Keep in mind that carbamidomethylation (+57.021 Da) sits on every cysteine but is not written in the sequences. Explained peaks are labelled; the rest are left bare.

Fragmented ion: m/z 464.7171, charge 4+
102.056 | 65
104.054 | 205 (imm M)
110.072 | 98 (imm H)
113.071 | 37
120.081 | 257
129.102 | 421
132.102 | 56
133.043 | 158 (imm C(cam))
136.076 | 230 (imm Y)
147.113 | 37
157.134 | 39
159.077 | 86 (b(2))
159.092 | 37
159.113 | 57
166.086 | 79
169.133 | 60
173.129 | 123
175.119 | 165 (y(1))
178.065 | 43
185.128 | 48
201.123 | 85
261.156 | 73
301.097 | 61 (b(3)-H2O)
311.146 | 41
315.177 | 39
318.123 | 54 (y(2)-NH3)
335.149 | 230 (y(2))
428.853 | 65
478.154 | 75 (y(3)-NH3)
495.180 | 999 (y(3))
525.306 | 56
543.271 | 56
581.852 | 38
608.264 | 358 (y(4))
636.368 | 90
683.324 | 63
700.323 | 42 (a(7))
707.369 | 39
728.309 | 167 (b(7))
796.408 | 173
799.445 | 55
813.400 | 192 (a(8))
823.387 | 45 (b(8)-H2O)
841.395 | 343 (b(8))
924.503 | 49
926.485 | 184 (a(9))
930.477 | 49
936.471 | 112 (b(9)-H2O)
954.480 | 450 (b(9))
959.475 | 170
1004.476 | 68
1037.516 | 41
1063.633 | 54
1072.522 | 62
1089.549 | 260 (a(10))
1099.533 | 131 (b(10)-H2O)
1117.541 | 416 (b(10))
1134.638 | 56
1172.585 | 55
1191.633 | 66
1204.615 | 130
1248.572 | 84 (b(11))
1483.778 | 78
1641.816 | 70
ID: GTCSKGHLLYMLCCR, high, 99%
PTMs: only the fixed ones | Monoisotopic mass: 1854.8361 Da | Precursor error: +1.7 ppm | Explained intensity: 62% | Protein: Alpha-defensin 24 (Defa24, Q5G865) | Residues: 79-93 | Organism: Mus musculus

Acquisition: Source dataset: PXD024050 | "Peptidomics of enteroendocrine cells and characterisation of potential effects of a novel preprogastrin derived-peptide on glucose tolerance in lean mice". The sample was obtained from Mus musculus. No protease digestion was performed before the peptides were measured. Instrument used: Q Exactive.